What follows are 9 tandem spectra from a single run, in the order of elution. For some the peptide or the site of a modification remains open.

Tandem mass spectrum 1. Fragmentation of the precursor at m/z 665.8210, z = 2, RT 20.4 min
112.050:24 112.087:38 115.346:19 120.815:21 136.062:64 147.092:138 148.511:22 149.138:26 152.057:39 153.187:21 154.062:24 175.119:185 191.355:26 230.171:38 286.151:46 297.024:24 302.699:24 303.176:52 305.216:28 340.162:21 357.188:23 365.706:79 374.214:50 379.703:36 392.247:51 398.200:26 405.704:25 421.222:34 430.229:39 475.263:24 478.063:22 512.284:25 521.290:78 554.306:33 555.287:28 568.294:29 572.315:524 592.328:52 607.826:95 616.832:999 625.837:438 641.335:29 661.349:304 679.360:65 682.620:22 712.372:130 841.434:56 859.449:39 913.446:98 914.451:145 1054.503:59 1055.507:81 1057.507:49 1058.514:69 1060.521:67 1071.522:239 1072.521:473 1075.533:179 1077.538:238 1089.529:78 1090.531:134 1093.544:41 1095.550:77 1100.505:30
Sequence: (+304.21)-SEAS(+79.97)PTAQR
Probability correct: 99%
Molecular formula: C45[13C]7H89N14[15N]2O22P
Calculated monoisotopic mass: 1329.6250 Da
Peptide ends: one end was not made by the enzyme
Peak annotations:
175.12	y1+
303.18	y2+
374.21	y3+
475.26	y4+
572.32	y5+
392.25	b1+
521.29	b2+
592.33	b3+
286.15	y2-NH3+
357.19	y3-NH3+
554.31	y5-H2O+
555.29	y5-NH3+
641.34	y6-H3PO4+
712.37	y7-H3PO4+
661.35	b4-H3PO4+
859.45	b6-H3PO4+
616.83	precursor-H3PO4++
112.09	R-NH3 immonium
305.22	cleaved tag

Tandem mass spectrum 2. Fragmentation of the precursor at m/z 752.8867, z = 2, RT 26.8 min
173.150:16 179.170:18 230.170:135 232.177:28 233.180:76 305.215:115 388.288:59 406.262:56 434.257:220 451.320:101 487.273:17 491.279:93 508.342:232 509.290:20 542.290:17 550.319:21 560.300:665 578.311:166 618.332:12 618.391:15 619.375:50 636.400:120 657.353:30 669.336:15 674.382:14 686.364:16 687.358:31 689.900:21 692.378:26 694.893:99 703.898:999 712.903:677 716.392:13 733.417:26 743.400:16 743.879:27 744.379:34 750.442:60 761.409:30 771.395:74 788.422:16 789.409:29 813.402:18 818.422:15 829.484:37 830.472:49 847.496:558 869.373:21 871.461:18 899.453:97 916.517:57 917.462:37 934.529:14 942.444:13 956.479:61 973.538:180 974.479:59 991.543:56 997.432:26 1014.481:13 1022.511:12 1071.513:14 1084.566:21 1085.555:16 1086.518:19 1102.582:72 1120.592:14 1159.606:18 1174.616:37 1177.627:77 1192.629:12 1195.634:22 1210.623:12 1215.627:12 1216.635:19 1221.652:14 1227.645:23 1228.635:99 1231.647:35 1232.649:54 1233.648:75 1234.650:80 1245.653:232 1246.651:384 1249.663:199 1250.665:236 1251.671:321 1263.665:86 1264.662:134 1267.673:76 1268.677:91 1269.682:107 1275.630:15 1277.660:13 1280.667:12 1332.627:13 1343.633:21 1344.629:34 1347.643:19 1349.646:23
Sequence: (+304.21)-EGS(+79.97)PNQGK(+304.21)
Probability correct: 99%
Molecular formula: C48[13C]14H104N13[15N]4O23P
Calculated monoisotopic mass: 1503.7580 Da
Peptide ends: one end was not made by the enzyme
Peak annotations:
451.32	y1+
508.34	y2+
636.40	y3+
750.44	y4+
847.50	y5+
1071.51	y7+
434.26	b1+
491.28	b2+
869.37	b5+
997.43	b6+
618.39	y3-H2O+
619.38	y3-NH3+
733.42	y4-NH3+
830.47	y5-NH3+
916.52	y6-H3PO4+
973.54	y7-H3PO4+
487.27	y7-H3PO4++
560.30	b3-H3PO4+
657.35	b4-H3PO4+
771.40	b5-H3PO4+
899.45	b6-H3PO4+
956.48	b7-H3PO4+
406.26	a1+
703.90	precursor-H3PO4++
743.88	precursor-H2O++
744.38	precursor-NH3++
305.22	cleaved tag

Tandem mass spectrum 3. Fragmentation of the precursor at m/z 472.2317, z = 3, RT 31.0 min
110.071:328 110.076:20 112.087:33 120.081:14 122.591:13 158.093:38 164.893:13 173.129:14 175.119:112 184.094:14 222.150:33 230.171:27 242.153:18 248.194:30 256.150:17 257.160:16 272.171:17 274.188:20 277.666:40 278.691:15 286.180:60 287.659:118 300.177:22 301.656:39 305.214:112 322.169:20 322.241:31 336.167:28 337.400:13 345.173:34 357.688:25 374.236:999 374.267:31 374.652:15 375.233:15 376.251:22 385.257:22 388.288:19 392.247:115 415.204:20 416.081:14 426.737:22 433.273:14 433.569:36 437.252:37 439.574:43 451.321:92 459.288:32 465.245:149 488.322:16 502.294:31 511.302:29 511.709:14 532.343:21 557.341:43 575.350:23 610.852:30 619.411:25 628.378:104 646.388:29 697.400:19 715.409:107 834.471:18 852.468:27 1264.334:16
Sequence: (+304.21)-C(+57.02)HS(+79.97)ASLTVR
Probability correct: 85%
Not ruled out: (+304.21)-C(+57.02)HSAS(+79.97)LTVR (10%)
These differ only in where the modification sits.
Molecular formula: C49[13C]7H97N16[15N]2O20PS
Calculated monoisotopic mass: 1413.6760 Da
Peptide ends: one end was not made by the enzyme
Peak annotations, taking the likeliest candidate:
175.12	y1+
274.19	y2+
375.23	y3+
488.32	y4+
575.35	y5+
646.39	y6+
465.25	b1+
301.66	b2++
158.09	y1-NH3+
257.16	y2-NH3+
557.34	y5-H2O+
628.38	y6-H2O+
715.41	y7-H3PO4+
852.47	y8-H3PO4+
426.74	y8-H3PO4++
336.17	b3-H3PO4++
415.20	b5-H3PO4++
437.25	a1+
439.57	precursor-H3PO4+++
110.07	H immonium
112.09	R-NH3 immonium
305.21	cleaved tag

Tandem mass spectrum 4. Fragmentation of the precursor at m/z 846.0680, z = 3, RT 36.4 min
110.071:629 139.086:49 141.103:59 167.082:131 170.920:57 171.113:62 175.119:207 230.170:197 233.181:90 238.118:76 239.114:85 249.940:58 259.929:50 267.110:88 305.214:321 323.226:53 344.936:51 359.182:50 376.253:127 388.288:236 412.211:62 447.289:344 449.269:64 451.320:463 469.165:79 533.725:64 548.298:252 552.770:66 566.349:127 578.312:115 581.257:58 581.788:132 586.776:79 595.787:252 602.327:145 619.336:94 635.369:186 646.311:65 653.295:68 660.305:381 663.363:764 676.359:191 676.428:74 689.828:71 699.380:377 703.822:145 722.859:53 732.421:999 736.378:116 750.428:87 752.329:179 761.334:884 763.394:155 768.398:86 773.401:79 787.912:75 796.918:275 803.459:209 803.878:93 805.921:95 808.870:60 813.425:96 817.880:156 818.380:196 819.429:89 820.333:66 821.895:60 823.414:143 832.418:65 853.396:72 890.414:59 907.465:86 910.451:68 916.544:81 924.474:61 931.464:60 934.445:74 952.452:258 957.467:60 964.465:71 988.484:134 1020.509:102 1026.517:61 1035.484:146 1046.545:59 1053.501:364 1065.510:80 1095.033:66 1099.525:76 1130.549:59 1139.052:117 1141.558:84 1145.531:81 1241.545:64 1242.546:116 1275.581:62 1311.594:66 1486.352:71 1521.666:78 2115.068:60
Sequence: (+304.21)-GSETGSETHESDLAPS(+79.97)DK(+304.21) via the M+1 peak
Probability correct: 99%
Molecular formula: C89[13C]14H166N23[15N]4O44P
Calculated monoisotopic mass: 2534.1671 Da
Peak annotations:
451.32	y1+
566.35	y2+
653.30	y15+++
449.27	b2+
578.31	b3+
736.38	b5+
823.41	b6+
952.45	b7+
1053.50	b8+
595.79	b9++
660.31	b10++
703.82	b11++
1521.67	b12+
761.33	b12++
817.88	b13++
853.40	b14++
635.37	y3-H3PO4+
732.42	y4-H3PO4+
803.46	y5-H3PO4+
916.54	y6-H3PO4+
934.45	b7-H2O+
1035.48	b8-H2O+
586.78	b9-H2O++
752.33	b12-H2O++
808.87	b13-H2O++
239.11	internal-TH
267.11	internal-HE
469.17	internal-HESD
110.07	H immonium
305.21	cleaved tag
818.38	b13++ isotope

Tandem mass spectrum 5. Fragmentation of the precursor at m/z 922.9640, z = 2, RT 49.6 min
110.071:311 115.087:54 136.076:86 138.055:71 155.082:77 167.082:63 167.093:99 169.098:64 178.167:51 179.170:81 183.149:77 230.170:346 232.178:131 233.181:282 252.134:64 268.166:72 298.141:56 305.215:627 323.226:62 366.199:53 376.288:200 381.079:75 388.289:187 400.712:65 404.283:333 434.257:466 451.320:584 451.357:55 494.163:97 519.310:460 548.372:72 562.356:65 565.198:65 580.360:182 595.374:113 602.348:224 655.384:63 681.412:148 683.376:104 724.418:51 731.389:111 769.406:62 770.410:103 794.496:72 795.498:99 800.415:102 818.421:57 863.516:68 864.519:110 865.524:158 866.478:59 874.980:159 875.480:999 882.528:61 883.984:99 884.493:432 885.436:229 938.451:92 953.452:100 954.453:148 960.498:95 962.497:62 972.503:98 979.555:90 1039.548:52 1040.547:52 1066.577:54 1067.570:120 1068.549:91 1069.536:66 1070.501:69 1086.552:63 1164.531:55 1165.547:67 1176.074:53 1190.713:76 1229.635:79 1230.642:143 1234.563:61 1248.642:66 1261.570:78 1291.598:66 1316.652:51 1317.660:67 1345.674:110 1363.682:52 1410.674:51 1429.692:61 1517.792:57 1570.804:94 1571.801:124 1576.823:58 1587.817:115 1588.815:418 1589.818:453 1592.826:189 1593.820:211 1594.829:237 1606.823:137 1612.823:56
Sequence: (+304.21)-VDYSDS(+79.97)LTEK(+304.21)
Probability correct: 95%
Molecular formula: C65[13C]14H128N13[15N]4O30P
Calculated monoisotopic mass: 1843.9102 Da
Peptide ends: one end was not made by the enzyme
Peak annotations:
451.32	y1+
580.36	y2+
681.41	y3+
794.50	y4+
404.28	b1+
519.31	b2+
769.41	b4+
562.36	y2-H2O+
863.52	y5-H3PO4+
953.45	b6-H3PO4+
376.29	a1+
136.08	Y immonium
305.22	cleaved tag

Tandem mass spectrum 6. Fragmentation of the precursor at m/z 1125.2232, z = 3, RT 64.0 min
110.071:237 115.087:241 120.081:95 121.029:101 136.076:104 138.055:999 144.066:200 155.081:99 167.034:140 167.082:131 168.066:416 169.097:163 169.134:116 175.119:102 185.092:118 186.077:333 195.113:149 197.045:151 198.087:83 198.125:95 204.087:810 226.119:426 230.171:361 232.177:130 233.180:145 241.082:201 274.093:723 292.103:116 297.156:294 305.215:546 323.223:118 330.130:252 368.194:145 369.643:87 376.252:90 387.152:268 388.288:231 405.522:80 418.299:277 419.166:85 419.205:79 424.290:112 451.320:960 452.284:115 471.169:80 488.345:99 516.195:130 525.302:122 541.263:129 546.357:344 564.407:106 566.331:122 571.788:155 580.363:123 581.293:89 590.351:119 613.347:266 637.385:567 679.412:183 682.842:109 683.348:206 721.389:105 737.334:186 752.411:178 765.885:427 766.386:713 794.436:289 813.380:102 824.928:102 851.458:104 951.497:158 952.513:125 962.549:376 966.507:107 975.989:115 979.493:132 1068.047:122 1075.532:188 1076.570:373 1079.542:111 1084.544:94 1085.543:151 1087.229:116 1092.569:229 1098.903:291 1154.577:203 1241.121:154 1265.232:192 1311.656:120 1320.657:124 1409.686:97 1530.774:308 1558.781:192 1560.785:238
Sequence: (+304.21)-FNIDGNNERPS(+79.97)PPPNVDYPLDGEK(+304.21) via the M+1 peak
Probability correct: 99%
Molecular formula: C133[13C]14H225N34[15N]4O50P
Calculated monoisotopic mass: 3371.6320 Da
Peak annotations:
451.32	y1+
580.36	y2+
637.39	y3+
752.41	y4+
962.55	y6+
452.28	b1+
566.33	b2+
679.41	b3+
794.44	b4+
851.46	b5+
1079.54	b7+
682.84	b9++
368.19	y4-NH3++
1241.12	y20-H3PO4++
1530.77	b11-H3PO4+
765.89	b11-H3PO4++
1075.53	b17-H3PO4++
424.29	a1+
120.08	F immonium
136.08	Y immonium
305.22	cleaved tag
683.35	b9++ isotope
766.39	b11-H3PO4++ isotope

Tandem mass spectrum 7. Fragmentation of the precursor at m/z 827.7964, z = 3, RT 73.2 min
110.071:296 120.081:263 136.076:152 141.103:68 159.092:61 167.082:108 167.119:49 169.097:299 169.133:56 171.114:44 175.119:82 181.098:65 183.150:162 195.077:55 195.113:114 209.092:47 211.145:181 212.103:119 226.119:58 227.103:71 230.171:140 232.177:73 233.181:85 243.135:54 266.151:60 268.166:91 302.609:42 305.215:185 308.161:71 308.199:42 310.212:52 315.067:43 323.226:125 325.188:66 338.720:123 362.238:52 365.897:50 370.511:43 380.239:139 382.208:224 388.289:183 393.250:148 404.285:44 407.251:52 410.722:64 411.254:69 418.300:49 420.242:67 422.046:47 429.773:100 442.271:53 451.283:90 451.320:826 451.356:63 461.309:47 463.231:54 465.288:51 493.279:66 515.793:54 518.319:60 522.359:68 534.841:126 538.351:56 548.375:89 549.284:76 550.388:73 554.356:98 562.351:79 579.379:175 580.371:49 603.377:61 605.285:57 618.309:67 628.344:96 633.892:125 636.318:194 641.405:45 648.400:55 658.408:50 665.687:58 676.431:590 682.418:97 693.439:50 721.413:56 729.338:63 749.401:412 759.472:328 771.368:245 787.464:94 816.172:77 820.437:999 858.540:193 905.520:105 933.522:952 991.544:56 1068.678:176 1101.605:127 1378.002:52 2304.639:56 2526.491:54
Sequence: (+304.21)-DESLALPAVNPLVT(+79.97)PQK(+304.21) via the M+1 peak
Probability correct: 98%
Molecular formula: C96[13C]14H185N22[15N]4O35P
Calculated monoisotopic mass: 2479.3584 Da
Peak annotations:
451.32	y1+
579.38	y2+
676.43	y3+
338.72	y3++
420.24	b1+
549.28	b2+
636.32	b3+
749.40	b4+
820.44	b5+
933.52	b6+
1101.61	b8+
562.35	y2-NH3+
759.47	y4-H3PO4+
380.24	y4-H3PO4++
858.54	y5-H3PO4+
429.77	y5-H3PO4++
1068.68	y7-H3PO4+
534.84	y7-H3PO4++
618.31	b3-H2O+
141.10	internal-PA-CO
169.10	internal-PA
171.11	internal-AV
183.15	internal-LP-CO
211.15	internal-LP
212.10	internal-NP
226.12	internal-PQ
268.17	internal-PAV
310.21	internal-PLV
325.19	internal-NPL
382.21	internal-PAVN
305.22	cleaved tag

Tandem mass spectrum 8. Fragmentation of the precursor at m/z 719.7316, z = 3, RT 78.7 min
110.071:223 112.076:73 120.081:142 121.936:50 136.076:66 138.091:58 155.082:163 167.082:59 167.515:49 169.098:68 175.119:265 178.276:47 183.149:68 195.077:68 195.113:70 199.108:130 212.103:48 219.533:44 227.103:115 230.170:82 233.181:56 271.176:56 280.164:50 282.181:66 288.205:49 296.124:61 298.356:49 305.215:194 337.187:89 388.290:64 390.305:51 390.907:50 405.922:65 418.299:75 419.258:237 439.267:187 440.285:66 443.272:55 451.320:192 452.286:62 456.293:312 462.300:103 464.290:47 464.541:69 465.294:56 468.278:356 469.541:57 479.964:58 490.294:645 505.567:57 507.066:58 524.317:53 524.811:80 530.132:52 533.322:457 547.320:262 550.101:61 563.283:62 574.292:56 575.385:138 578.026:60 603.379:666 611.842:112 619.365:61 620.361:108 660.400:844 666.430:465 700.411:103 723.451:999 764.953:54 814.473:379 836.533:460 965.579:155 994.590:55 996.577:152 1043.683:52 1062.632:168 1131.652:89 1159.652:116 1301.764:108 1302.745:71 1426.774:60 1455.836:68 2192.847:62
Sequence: (+304.21)-NALGPGLS(+79.97)PELGPLPALR via the M+1 peak
Probability correct: 99%
Molecular formula: C88[13C]7H160N23[15N]2O29P
Calculated monoisotopic mass: 2155.1727 Da
Peak annotations:
175.12	y1+
288.21	y2+
456.29	y4+
666.43	y6+
723.45	y7+
836.53	y8+
965.58	y9+
1062.63	y10+
419.26	b1+
490.29	b2+
603.38	b3+
660.40	b4+
814.47	b6+
271.18	y2-NH3+
439.27	y4-NH3+
1131.65	y11-H3PO4+
1301.76	y13-H3PO4+
1455.84	y15-H3PO4+
996.58	b8-H3PO4+
462.30	a2+
575.39	a3+
155.08	internal-GP
169.10	internal-PA
199.11	internal-PE-CO
212.10	internal-GPG
227.10	internal-PE
282.18	internal-LPA
305.22	cleaved tag

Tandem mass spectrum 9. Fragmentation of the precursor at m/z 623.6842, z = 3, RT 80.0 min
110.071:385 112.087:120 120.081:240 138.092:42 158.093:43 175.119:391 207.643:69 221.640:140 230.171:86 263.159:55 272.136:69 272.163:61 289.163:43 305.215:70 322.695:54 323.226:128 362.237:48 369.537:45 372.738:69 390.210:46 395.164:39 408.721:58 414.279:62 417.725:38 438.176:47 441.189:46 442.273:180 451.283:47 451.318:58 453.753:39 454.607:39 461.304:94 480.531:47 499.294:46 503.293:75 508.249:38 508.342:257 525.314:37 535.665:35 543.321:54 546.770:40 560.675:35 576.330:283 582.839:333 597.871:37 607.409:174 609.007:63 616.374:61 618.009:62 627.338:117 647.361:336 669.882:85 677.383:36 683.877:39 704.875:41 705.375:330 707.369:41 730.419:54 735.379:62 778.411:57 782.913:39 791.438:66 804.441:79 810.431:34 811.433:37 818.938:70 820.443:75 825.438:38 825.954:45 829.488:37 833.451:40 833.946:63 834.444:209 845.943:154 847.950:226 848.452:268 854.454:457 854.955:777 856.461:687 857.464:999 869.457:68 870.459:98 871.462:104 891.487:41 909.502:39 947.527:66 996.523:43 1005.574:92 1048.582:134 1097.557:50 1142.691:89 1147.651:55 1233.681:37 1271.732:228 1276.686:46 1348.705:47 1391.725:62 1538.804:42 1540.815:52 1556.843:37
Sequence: no reliable match

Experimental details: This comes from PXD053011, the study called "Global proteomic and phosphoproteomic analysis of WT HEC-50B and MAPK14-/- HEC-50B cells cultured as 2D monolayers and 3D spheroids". The sample comes from Homo sapiens. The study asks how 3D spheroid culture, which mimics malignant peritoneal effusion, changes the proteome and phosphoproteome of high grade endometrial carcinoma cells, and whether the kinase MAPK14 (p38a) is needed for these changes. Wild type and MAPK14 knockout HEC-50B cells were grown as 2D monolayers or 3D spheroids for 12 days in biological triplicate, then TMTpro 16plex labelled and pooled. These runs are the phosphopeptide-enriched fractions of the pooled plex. CSK lysis, reduction/alkylation, LysC/trypsin digestion, TMTpro 16plex labelling, pooling, high pH reversed-phase fractionation, Fe-NTA phosphopeptide enrichment; nanoLC on Aurora C18, 100 min gradient, Orbitrap Exploris 480 turboTMTpro, HCD. Conditions of this sample: strain: HEC-50B; material: cells; time: 12 days culture; extract: phosphopeptides (Fe-NTA enrichment); mixed conditions: wild type and MAPK14 knockout, 2D monolayer and 3D spheroid; fraction: 3. Digestion protease: trypsin. Precursors were fragmented using HCD; instrument: Orbitrap Exploris 480.